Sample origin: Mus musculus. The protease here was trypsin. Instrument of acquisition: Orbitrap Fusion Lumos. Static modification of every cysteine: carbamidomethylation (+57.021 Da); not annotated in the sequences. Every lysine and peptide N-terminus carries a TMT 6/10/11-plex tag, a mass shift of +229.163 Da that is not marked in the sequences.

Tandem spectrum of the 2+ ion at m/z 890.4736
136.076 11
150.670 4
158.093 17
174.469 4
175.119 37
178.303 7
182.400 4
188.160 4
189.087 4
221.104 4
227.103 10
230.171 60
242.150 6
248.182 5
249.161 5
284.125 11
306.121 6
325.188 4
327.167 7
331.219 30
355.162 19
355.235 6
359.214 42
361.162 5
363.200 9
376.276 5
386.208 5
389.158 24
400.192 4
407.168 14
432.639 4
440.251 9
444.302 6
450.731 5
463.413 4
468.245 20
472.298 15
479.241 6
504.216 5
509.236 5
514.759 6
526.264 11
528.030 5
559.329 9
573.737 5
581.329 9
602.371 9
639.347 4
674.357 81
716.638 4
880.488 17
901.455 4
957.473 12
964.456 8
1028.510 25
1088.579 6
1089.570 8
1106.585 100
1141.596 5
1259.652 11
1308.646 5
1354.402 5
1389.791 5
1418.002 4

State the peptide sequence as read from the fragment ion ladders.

The precursor at m/z 890.4736 with charge 2+ has a neutral mass of 1778.933 Da.

y series (read from the C-terminus; start 19.018, water plus a proton):
y1 175.119: +156.101 = R
y3 363.200: +188.081 = possibly G + M, or S + T (order not shown)
y4 526.264: +163.064 = Y
y5 639.347: +113.083 = L/I
y 880.488: +241.141 = possibly L/I + Q (order not shown)
y 1106.585: +226.097 = possibly E + P (order not shown)
y 1308.646: +202.061 = possibly A + M, or D + S (order not shown)
From the last y ion to the intact peptide (MH+): 471.29 = possibly E + L/I, after taking off the terminal +229.16 (order not shown)

b ions, from the N-terminus, starting at a proton (1.007):
b1 359.214: +358.207 = E with the terminal +229.16
b2 472.298: +113.084 = L/I
b3 559.329: +87.031 = S
b4 674.357: +115.028 = D
b 957.473: +283.116 = possibly P + W (order not shown)
b 1028.510: +71.037 = A
b 1141.596: +113.086 = L/I

The complement of y 880.488 lies 57.01 from b 957.473: G

From these steps alone: ELSD[226.097]GALLY[188.081]R. Each L may be isoleucine.

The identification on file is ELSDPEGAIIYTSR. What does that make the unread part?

PE accounts for the 226.097 gap (calc. 226.095).
TS accounts for the 188.081 gap (calc. 188.080).
The whole peptide comes to 1778.925 Da, against 1778.933 measured.

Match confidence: 99%
Assigned peaks:
m/z 175.119: y(1) +R
m/z 363.200: y(3) +TS
m/z 526.264: y(4) +Y
m/z 639.347: y(5) +I
m/z 880.488: y(8) +GAI
m/z 1106.585: y(10) +PE
m/z 1308.646: y(12) +SD
m/z 359.214: b(1) +E
m/z 472.298: b(2) +L
m/z 559.329: b(3) +S
m/z 674.357: b(4) +D
m/z 957.473: b(7) +PEG
m/z 1028.510: b(8) +A
m/z 1141.596: b(9) +I
m/z 158.093: y(1)-NH3
m/z 509.236: y(4)-NH3
m/z 1088.579: y(10)-H2O
m/z 1089.570: y(10)-NH3
m/z 331.219: a(1)
m/z 444.302: a(2)
m/z 189.087: internal-TS
m/z 227.103: internal-PE
m/z 242.150: internal-GAI
m/z 284.125: internal-PEG
m/z 355.162: internal-PEGA
m/z 355.235: internal-GAII
m/z 468.245: internal-PEGAI
m/z 581.329: internal-PEGAII
m/z 136.076: immonium Y
m/z 230.171: cleaved tag